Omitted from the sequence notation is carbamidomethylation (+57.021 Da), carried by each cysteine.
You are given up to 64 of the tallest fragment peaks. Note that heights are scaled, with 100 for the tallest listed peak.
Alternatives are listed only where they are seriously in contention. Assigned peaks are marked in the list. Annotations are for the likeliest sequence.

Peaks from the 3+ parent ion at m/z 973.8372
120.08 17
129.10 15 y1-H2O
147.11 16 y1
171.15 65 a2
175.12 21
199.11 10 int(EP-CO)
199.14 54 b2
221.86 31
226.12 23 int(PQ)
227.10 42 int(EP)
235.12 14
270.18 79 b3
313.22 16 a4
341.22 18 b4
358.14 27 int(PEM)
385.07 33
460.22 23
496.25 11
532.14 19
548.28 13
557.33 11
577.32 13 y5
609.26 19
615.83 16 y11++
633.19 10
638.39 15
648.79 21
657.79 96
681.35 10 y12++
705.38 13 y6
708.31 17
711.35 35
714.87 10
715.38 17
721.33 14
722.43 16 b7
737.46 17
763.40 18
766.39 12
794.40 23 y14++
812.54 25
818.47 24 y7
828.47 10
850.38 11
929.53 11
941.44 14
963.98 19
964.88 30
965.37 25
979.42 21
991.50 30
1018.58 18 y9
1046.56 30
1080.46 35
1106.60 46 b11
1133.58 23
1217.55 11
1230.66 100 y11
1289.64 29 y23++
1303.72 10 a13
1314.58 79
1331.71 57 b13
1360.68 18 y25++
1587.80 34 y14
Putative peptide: VVAAPQRPGTEPQPEMPDTVLQSETLK picked at isotope +1
Match probability: 90%
Other possibilities: none
Molecular formula: C126H208N34O43S; Theoretical neutral mass: 2917.4855 Da; Matched intensity: 48%; Protein: Mitochondrial proton/calcium exchanger protein (LETM1, O95202); Protein's organism: Homo sapiens

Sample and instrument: The sample originates from Homo sapiens. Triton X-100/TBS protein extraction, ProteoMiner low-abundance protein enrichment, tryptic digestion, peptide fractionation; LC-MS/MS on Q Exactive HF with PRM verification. Sample conditions: material: bladder tissue; method: LC-MS/MS, Q Exactive HF. Proteins were digested with trypsin. Ion dissociation was performed by HCD.